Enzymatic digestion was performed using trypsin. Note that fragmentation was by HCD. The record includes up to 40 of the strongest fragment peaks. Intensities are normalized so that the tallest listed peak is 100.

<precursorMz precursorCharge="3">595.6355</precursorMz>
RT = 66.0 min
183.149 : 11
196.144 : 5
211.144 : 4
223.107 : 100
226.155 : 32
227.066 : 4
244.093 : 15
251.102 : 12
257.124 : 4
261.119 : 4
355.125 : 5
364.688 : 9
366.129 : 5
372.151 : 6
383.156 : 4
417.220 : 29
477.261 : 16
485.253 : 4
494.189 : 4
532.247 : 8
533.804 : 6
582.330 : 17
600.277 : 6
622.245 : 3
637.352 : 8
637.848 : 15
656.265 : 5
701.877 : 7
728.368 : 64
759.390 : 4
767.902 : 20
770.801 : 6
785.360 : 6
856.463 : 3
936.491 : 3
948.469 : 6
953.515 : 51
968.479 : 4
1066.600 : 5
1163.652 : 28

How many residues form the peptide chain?
16 residues in total.

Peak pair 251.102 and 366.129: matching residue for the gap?
Gap 115.027: aspartate (D), residue mass 115.027.

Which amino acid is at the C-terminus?
Arginine, written R.

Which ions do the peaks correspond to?
417.220 (y4) | 532.247 (y5) | 728.368 (y7) | 364.688 (y7 2+) | 856.463 (y8) | 953.515 (y9) | 477.261 (y9 2+) | 1066.600 (y10) | 533.804 (y10 2+) | 1163.652 (y11) | 582.330 (y11 2+) | 767.902 (y14 2+) | 251.102 (b2) | 366.129 (b3) | 494.189 (b4) | 622.245 (b5) | 936.491 (y9-NH3) | 637.352 (y12-H2O 2+) | 637.848 (y12-NH3 2+) | 701.877 (y13-NH3 2+) | 759.390 (y14-NH3 2+) | 223.107 (a2) | 183.149 (int PL-CO) | 211.144 (int PL) | 226.155 (int PK) | 244.093 (int DQ) | 257.124 (int QQ) | 372.151 (int DQQ)

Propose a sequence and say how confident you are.
  SYDQQPLPKPVDGGQR (confidence 99%)

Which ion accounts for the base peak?
What appears at m/z 223.107 is a2, namely the first 2 residues (SY), charge 1+, minus CO.

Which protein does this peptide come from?
ABC-type export system, outer membrane channel protein (CT0554, Q8KEX8), residues 53 to 68.

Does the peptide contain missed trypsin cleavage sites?
No site was missed.